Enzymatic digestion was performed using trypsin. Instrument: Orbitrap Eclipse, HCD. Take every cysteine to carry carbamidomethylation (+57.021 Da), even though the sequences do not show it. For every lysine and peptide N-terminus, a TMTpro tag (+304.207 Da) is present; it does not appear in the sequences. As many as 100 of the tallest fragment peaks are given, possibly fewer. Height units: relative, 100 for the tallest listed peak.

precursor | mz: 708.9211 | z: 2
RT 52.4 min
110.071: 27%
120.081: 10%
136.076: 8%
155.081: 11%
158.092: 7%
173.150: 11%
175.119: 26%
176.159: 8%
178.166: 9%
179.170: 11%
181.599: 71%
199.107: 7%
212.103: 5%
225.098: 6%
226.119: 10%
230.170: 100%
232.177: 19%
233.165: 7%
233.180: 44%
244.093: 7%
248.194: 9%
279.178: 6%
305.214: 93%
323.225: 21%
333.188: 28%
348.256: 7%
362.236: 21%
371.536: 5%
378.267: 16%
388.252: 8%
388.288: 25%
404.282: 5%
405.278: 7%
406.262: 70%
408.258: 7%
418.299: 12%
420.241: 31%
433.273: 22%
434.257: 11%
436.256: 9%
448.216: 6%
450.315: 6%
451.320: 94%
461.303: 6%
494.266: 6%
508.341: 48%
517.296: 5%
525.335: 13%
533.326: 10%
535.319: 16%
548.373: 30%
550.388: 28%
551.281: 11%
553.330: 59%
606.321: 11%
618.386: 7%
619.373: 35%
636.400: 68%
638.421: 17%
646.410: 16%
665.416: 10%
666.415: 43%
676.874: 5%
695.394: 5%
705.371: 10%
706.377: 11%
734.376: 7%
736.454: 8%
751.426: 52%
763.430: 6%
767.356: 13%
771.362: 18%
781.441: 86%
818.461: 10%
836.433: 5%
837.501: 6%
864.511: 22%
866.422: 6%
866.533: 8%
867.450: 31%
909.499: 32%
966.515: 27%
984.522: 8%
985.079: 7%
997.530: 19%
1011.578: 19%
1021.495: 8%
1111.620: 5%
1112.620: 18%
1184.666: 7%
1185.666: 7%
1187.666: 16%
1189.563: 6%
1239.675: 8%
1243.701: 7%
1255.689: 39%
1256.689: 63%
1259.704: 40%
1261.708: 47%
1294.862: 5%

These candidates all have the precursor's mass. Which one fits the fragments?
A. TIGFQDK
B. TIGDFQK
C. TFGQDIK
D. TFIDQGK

The peptide is TFIDQGK (D). Ion types: b and y; matched: 4 for A, 4 for B, 6 for C and 12 for D.

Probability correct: 99%
Assigned peaks: {"451.32": "y1", "508.34": "y2", "636.40": "y3", "751.43": "y4", "864.51": "y5", "1011.58": "y6", "406.26": "b1", "553.33": "b2", "666.42": "b3", "781.44": "b4", "909.50": "b5", "966.52": "b6", "618.39": "y3-18", "619.37": "y3-17", "535.32": "b2-18", "763.43": "b4-18", "378.27": "a1", "525.34": "a2", "638.42": "a3", "120.08": "F immonium", "305.21": "cleaved tag"}